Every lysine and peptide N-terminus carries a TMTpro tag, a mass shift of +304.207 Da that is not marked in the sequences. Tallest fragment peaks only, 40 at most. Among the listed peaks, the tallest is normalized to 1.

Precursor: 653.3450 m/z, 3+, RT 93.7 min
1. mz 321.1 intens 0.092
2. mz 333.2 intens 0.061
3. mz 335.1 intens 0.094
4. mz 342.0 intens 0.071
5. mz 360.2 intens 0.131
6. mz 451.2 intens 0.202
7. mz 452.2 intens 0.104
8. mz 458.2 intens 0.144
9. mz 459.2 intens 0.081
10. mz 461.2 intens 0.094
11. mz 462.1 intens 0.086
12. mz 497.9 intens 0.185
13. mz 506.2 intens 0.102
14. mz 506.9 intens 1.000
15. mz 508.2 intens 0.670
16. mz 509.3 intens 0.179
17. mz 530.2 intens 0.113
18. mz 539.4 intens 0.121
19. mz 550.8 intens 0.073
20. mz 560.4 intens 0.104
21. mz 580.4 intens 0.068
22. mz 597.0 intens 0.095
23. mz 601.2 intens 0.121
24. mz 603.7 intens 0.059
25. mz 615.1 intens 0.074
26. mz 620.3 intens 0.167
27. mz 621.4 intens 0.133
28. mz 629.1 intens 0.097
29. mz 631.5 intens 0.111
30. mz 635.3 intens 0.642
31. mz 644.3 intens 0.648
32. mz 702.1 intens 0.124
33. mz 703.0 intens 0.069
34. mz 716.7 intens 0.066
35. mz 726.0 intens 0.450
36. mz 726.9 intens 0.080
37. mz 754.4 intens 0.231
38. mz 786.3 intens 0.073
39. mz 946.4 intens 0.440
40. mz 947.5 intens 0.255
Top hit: YFSPFPEDYGK (high)
Formula: C82[13C]14H134N14[15N]4O25; Bonds covered: 9 of 10; Specificity: one end was not made by the enzyme
Peak identities:
- y_6++, 506.9
- y_2, 508.2
- b_8++, 644.3
- b_8-H2O++, 635.3
- b_9++, 726.0
- b_5, 946.4
- b_5 isotope, 947.5
- b_10++, 754.4
- y_1, 451.2
- y_2 isotope, 509.3
- y_5++, 458.2
- b_3, 702.1
- y_8++, 629.1
- b_2, 615.1
- y_4, 786.3
- b_3 isotope, 703.0
- y_7++, 580.4
- b_9-H2O++, 716.7

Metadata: Sample source (organism): Homo sapiens. Anti-FLAG M2 immunoprecipitation from THP-1 lysates, on-bead LysC/trypsin digestion, TMTpro 16-plex labelling, high-pH reversed-phase fractionation into superfractions; nanoAcquity UPLC, 50 cm EasySpray column, Orbitrap Fusion Lumos SPS-MS3. Conditions of this sample: strain: THP-1; material: cells, anti-FLAG immunoprecipitate; treatment: anti-FLAG pull-down; mixed bait: parental, FLAG-KANSL2, FLAG-KANSL3, FLAG-KAT8. The digesting enzyme was trypsin. Peptides were fragmented with CID and the spectra were recorded on Orbitrap Fusion Lumos. Fragments were measured at unit resolution, so match them within 0.5 m/z.